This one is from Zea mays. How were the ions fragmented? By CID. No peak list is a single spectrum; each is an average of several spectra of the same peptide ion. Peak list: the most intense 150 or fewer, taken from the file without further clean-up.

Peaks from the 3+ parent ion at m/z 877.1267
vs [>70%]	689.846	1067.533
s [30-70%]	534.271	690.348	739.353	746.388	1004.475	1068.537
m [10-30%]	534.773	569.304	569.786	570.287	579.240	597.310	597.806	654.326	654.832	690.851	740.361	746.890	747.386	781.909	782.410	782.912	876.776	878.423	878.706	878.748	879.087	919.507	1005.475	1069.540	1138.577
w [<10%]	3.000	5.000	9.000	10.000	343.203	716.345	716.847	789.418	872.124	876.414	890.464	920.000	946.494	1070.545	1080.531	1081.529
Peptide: APPSTDAVPMLLNALAPDSPGLASPAR (confidence 60%); other (confidence 40%)
Marked peaks: 343.203 -> y3, 534.271 -> y11^2+, 534.773 -> y11^2+ iso1, 569.304 -> PMLLN internal, 569.786 -> y12^2+, 739.353 -> b8, 740.361 -> b8 iso1, 1067.533 -> y11, 1068.537 -> y11 iso1, 1069.540 -> y11 iso2, 1070.545 -> y11 iso3, 1080.531 -> b11, 1081.529 -> b11 iso1, 1138.577 -> y12